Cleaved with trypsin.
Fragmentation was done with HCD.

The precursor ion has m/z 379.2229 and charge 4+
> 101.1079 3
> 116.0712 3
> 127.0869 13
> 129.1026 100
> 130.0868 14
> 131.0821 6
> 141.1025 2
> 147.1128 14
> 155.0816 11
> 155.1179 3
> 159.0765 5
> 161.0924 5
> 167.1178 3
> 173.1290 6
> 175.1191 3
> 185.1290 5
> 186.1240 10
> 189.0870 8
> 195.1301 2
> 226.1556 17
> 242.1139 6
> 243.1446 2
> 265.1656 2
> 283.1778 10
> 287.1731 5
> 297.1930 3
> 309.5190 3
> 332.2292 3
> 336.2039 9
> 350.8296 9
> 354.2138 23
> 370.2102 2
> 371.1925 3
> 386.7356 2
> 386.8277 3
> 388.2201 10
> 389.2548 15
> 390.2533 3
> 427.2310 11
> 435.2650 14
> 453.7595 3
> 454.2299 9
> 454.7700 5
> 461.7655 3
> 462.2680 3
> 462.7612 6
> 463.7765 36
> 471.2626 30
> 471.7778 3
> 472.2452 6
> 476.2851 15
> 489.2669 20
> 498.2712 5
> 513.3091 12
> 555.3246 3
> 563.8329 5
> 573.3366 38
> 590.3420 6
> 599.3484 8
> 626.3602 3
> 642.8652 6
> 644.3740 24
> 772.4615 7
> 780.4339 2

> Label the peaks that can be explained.
101.1079  a1
127.0869  int. GP-CO
129.1026  y1-H2O
130.0868  y1-NH3
131.0821  int. SA-CO
147.1128  y1
155.0816  int. GP
159.0765  int. SA
161.0924  int. TS-CO
186.1240  int. GK
189.0870  int. TS
195.1301  y4++
226.1556  int. PK
242.1139  int. PSG
243.1446  int. GGK
283.1778  int. GPK
287.1731  y6++
297.1930  int. PKA
309.5190  y10+++
332.2292  y3
354.2138  int. GPKA
370.2102  b4-H2O
371.1925  b4-NH3
386.7356  y8++
388.2201  b4
389.2548  y4
427.2310  int. PSGGK
435.2650  y9++
454.7700  y10-H2O++
462.2680  b10-H2O++
462.7612  b10-NH3++
463.7765  y10++
471.2626  b5-H2O
472.2452  b5-NH3
476.2851  y5
489.2669  b5
513.3091  y11++
555.3246  y6-H2O
563.8329  y12++
573.3366  y6
590.3420  y13-H2O++
599.3484  y13++
626.3602  y7-H2O
642.8652  y14++
644.3740  y7
772.4615  y8

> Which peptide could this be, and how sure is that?
KTSATVGPKAPSGGKK, 0.99

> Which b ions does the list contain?
b4 and b5.